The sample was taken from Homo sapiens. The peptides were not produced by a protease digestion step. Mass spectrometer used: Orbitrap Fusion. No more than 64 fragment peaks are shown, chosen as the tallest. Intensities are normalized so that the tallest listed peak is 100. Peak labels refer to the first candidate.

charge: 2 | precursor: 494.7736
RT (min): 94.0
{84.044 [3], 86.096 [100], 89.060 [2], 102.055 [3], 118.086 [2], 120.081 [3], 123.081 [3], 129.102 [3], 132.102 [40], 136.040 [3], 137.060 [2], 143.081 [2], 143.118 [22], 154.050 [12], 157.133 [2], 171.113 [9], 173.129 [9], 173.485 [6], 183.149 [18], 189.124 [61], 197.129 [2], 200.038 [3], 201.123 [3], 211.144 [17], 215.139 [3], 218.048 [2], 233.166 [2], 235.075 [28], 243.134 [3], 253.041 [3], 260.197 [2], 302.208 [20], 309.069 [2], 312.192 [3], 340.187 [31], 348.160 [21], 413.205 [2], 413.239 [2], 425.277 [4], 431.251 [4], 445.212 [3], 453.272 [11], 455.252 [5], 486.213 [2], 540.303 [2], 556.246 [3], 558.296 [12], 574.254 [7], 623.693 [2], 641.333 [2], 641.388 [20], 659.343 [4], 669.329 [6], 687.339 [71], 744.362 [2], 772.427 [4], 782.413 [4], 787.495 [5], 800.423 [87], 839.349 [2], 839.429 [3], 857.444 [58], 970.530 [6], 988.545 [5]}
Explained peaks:
* 132.102 = y1
* 189.124 = y2
* 302.208 = y3
* 431.251 = y4
* 641.388 = y6
* 235.075 = b2
* 348.160 = b3
* 445.212 = b4
* 558.296 = b5
* 687.339 = b6
* 800.423 = b7
* 857.444 = b8
* 171.113 = y2-H2O
* 413.239 = y4-H2O
* 669.329 = b6-H2O
* 782.413 = b7-H2O
* 839.429 = b8-H2O
* 659.343 = a6
* 772.427 = a7
* 988.545 = precursor
* 183.149 = internal-IP-CO
* 211.144 = internal-IP
* 215.139 = internal-IE-CO
* 243.134 = internal-IE
* 340.187 = internal-PIE
* 453.272 = internal-IPIE
* 84.044 = imm E-H2O
* 86.096 = imm L/I
* 102.055 = imm E
Best candidate: SM[Oxidation]IPIEIGL 0.99
Modified residues: oxidation on M2; Formula: C44H77N9O14S; Monoisotopic mass: 987.5311 Da; Precursor error: +1.6 ppm; Explained intensity: 82%; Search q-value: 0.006; Measured neutral mass: 987.533 Da